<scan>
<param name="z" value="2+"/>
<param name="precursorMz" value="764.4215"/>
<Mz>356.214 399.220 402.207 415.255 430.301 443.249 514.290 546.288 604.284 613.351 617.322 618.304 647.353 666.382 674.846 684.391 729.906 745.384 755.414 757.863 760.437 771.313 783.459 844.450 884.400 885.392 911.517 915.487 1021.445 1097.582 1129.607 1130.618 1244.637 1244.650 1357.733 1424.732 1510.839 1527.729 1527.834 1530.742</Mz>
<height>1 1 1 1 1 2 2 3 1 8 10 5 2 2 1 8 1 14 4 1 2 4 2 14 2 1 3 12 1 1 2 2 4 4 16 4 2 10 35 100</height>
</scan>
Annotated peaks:
399.220  b(4)
443.249  LDK(+86.04) internal
546.288  y(5)
613.351  b(5)
617.322  y(6)
666.382  b(6)-18
684.391  b(6)
745.384  y(7)
755.414  prec-18^2
783.459  b(7)
844.450  y(8)
911.517  b(8)
915.487  y(9)
1097.582  b(10)
1129.607  y(10)
1244.650  y(11)
1357.733  y(12)
1527.834  prec
Rank 1: AVLDK(+86.04)AVQADGQVK
Estimated confidence: high
Modifications: hydroxyisobutyrylation on K5 | Elemental formula: C66H114N18O23 | Monoisotopic mass: 1526.8304 Da | Precursor error: -1.3 ppm | Explained intensity: 48% | Protein match: Programmed cell death 6-interacting protein (Pdcd6ip, Q9WU78) | Protein positions: 497-510 | Protein's organism: Mus musculus

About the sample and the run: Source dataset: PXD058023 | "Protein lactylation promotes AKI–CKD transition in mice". This one is from Mus musculus. Conditions of this sample: material: kidney. Protease for the digest: trypsin. The data come from timsTOF Pro. Fragment peaks have been charge-reduced to 1+ wherever their charge could be determined.